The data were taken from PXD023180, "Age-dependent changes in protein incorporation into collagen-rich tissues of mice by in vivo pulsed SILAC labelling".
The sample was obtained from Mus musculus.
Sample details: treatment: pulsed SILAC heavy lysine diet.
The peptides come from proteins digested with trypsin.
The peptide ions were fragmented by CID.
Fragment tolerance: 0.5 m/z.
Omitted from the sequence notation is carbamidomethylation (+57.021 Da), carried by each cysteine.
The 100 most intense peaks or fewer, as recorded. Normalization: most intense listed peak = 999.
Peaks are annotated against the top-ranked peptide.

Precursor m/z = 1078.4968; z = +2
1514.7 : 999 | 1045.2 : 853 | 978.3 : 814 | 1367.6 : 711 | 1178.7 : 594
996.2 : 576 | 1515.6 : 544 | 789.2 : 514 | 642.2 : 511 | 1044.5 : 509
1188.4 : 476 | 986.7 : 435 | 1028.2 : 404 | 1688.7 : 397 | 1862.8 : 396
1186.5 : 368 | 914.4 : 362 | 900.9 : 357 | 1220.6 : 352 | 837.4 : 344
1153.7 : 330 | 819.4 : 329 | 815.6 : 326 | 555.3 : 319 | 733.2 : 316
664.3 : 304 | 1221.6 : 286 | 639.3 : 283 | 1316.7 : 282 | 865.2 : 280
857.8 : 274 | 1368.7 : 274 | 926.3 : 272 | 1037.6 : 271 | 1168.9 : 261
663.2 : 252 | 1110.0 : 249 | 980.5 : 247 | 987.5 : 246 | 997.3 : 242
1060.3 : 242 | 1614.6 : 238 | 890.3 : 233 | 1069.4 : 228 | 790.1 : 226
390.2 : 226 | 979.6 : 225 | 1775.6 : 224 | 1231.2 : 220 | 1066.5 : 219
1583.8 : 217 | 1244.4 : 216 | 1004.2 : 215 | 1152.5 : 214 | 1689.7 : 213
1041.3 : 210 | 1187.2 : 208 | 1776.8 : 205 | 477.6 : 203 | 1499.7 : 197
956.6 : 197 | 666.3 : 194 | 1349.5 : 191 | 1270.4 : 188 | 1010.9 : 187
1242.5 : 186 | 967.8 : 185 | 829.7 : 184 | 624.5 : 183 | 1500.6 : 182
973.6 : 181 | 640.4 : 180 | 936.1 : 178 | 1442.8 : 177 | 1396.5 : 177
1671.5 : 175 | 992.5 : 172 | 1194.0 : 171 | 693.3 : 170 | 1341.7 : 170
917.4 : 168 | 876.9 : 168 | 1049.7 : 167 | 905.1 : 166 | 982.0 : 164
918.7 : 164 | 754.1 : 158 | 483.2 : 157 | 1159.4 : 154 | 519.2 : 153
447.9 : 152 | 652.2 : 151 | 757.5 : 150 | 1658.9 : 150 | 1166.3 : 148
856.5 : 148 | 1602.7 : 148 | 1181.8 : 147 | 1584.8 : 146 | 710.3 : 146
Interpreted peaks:
555.3	y5
639.3	b6-H2O
642.2	y6
710.3	b7-H2O
789.2	y7
790.1	y7 iso1
837.4	a8
900.9	y17²⁺
917.4	y8
996.2	b19²⁺
1069.4	prec-H2O²⁺
1152.5	b11
1367.6	b13
1368.7	b13 iso1
1499.7	y14
1500.6	y14 iso1
1514.7	b14
1515.6	b14 iso1
1614.6	y15
1688.7	b16
1689.7	b16 iso1
1775.6	b17
1776.8	b17 iso1
1862.8	b18
Best candidate: LLEGEDAHLSSSQFSSSSQF (99%)
Modified residues: none
Theoretical neutral mass: 2154.9706 Da
Bonds covered: 12 of 19
Protein: Keratin, type I cytoskeletal 14 (Krt14, Q61781)
Residues: 424-443
Peptide ends: one end was not made by the enzyme